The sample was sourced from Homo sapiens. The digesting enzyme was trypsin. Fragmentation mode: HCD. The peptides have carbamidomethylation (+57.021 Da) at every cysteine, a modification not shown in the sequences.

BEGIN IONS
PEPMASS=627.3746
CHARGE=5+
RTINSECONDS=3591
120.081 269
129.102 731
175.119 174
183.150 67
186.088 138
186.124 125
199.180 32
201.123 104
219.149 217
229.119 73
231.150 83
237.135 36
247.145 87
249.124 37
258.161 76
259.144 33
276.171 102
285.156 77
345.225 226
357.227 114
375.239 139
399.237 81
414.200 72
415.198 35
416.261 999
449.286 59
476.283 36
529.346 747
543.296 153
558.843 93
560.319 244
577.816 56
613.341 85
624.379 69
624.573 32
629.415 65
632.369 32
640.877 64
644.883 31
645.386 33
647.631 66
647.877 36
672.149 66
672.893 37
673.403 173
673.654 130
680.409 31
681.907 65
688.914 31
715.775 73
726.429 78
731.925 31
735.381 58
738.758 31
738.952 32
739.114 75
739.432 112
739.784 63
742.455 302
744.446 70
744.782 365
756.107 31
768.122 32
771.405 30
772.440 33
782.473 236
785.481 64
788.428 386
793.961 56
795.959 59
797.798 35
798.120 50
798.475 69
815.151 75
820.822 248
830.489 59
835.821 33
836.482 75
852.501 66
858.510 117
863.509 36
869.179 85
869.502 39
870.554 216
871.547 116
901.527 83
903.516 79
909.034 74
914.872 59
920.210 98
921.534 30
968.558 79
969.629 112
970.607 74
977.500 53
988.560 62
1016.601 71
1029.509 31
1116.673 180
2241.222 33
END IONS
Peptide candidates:
  KFVGQLDISIARLKTSMKFVKNVIAGIR (0.99)
Mods: none | Formula: C143H246N40O36S | Theoretical neutral mass: 3131.8369 Da | Error: -0.1 ppm | Intensity explained: 64% | Bonds covered: 19 of 27 | Species: Homo sapiens
Assignments:
y1+	175.119
y3+	345.225
y4+	416.261
y5+	529.346
y7+	742.455
y8+	870.554
y9+	969.629
y10+	1116.673
y10++	558.843
y13++	731.925
y18++	1016.601
y19+++	715.775
y20+++	744.782
y21+++	782.473
y22+++	820.822
y23+++	858.510
y25+++	920.210
b2+	276.171
b3+	375.239
b5+	560.319
b6+	673.403
b7+	788.428
b8+	901.527
b9+	988.560
b14++	785.481
b21+++	797.798
b22+++	835.821
y4-NH3+	399.237
b2-H2O+	258.161
b2-NH3+	259.144
b3-H2O+	357.227
b5-NH3+	543.296
b7-NH3+	771.405
GQ internal	186.088
IS internal	201.123
FV-CO internal	219.149
LD internal	229.119
FV internal	247.145
VGQ internal	285.156
GQLD internal	414.200
Imm-F	120.081